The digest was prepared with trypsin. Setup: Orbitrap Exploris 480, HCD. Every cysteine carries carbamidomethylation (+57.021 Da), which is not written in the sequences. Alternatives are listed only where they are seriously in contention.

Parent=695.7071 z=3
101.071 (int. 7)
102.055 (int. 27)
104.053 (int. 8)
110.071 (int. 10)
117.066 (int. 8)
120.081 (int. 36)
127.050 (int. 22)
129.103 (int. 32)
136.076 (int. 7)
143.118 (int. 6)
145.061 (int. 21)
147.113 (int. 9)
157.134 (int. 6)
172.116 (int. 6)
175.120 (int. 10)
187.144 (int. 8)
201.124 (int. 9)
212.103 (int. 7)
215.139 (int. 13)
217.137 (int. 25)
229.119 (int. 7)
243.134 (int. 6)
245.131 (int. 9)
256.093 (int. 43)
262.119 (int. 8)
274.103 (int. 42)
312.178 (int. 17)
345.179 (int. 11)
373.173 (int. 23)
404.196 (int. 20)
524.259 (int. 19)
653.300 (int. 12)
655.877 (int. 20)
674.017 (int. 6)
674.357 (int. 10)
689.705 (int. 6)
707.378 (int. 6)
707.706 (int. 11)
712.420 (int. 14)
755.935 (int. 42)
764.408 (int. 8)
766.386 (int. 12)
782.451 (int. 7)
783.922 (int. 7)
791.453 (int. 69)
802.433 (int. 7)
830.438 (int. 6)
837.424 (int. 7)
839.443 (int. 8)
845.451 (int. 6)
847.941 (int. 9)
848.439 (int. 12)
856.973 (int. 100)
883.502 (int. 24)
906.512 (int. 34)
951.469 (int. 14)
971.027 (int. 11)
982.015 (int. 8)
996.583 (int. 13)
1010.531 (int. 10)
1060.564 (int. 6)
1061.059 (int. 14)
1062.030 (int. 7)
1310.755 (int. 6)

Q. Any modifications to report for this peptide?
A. No modifications to list.

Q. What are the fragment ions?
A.
147.113	y1 +K
883.502	y9
996.583	y10 +L
1310.755	y13 +GEK
655.877	y13 2+
712.420	y14 2+ +I
755.935	y15 2+ +S
791.453	y16 2+ +A
856.973	y17 2+ +M
906.512	y18 2+ +V
971.027	y19 2+ +E
145.061	b2 +GS
274.103	b3 +E
373.173	b4 +V
129.103	y1-H2O
782.451	y16-H2O 2+
127.050	b2-H2O
256.093	b3-H2O
117.066	a2
345.179	a4
689.705	precursor-H2O 3+
187.144	internal-TL-CO
201.124	internal-SI
215.139	internal-TL
229.119	internal-EV
102.055	imm. E
104.053	imm. M
110.071	imm. H

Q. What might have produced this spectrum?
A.
- GSEVMASIGEKLGSAAHTLVK	secure, 99%

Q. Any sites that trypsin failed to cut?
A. Number missed: 1, directly after K11.